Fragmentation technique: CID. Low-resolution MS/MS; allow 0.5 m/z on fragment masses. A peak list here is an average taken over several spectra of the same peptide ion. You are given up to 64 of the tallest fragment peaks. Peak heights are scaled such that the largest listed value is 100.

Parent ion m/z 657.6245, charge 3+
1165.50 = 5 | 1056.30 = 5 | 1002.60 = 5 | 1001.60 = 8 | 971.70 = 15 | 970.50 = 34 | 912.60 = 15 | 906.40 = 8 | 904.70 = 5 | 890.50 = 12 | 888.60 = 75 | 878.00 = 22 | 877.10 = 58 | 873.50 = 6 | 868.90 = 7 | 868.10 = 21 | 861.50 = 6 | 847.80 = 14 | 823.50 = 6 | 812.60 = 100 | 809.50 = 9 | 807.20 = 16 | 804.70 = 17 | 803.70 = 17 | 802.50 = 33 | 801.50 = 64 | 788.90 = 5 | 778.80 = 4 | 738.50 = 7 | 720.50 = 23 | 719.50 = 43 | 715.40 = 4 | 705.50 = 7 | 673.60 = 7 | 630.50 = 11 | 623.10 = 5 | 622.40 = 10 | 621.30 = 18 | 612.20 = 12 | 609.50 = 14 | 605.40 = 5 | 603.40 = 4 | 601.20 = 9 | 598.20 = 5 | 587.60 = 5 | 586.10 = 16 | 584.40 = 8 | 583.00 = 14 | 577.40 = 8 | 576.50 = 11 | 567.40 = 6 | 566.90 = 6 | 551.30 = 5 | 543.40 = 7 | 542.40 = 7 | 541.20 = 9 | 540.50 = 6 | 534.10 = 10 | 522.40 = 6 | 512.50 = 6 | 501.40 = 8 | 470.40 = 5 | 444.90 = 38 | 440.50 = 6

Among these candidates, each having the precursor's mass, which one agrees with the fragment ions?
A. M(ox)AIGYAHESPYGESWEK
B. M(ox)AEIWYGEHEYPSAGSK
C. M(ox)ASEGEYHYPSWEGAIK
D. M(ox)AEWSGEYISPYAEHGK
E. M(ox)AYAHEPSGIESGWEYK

Option D. Per candidate, the matched b and y ions number 4 for A, 5 for B, 4 for C, 16 for D and 4 for E.

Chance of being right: 99%
Peak identities: 444.90: y8++ | 470.40: y4 | 501.40: y9++ | 583.00: y10++ | 586.10: b10++ | 621.30: b5 | 719.50: y13++ | 801.50: y7 | 802.50: y7 13C | 812.60: y14++ | 868.10: y15-H2O++ | 877.10: y15++ | 888.60: y8 | 912.60: y16++ | 970.50: b8 | 1001.60: y9 | 1002.60: y9 13C